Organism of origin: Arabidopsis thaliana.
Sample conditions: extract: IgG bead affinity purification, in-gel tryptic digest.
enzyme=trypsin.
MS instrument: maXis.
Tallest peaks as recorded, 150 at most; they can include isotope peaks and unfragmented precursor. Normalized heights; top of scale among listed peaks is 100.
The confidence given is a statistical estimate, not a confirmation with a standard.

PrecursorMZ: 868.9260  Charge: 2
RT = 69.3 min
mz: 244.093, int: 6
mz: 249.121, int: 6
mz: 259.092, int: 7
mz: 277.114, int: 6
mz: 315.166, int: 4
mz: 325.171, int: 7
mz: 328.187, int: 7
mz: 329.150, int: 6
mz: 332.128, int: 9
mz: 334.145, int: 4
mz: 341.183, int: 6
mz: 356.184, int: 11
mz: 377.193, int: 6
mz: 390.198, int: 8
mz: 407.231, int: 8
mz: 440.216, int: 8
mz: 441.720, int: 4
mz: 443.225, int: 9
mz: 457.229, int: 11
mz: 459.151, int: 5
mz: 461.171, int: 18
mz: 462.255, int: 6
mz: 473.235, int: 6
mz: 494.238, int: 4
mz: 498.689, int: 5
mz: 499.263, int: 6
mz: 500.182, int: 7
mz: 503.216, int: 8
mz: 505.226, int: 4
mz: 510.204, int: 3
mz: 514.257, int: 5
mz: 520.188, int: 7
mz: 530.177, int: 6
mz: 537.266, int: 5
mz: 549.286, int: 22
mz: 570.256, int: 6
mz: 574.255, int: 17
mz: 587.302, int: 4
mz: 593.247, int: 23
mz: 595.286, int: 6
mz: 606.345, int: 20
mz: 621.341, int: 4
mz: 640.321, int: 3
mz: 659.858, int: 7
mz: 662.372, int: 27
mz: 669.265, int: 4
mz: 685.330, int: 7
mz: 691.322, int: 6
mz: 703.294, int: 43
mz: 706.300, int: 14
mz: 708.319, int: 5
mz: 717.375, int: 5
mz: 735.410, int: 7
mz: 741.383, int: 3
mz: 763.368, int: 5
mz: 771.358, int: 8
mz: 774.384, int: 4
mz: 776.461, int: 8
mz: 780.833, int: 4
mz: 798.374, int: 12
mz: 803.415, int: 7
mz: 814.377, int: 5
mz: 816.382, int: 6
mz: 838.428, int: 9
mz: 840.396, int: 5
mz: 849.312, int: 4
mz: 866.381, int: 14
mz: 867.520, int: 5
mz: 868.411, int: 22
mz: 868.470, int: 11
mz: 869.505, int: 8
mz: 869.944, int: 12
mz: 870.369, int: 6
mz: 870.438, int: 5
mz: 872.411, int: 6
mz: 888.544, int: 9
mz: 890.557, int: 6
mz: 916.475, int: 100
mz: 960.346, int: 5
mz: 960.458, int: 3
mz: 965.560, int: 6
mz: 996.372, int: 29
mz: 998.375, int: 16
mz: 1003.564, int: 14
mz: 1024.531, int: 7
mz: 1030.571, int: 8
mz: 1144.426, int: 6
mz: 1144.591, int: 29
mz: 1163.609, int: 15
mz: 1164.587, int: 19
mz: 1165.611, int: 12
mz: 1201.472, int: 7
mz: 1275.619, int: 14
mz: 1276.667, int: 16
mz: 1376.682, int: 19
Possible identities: {"MAEEIC[Carbamidomethyl]DLLLSDLSK": 0.99}
Elemental formula: C73H125N17O27S2; Theoretical neutral mass: 1735.8372 Da; Precursor mass error: +0.1 ppm; Matched intensity: 18%; Bonds covered: 9 of 14; Observed mass: 1735.837 Da
What each peak is:
y4+: 462.26
y5+ +S: 549.29
y6+ +L: 662.37
y8+ +LL: 888.54
y9+ +D: 1003.56
y10+ +C[Carbamidomethyl]: 1163.61
y11+ +I: 1276.67
y14++ +AEE: 803.42
b3+ +MAE: 332.13
b4+ +E: 461.17
b5+ +I: 574.26
b7+ +C[Carbamidomethyl]D: 849.31
b11+: 1275.62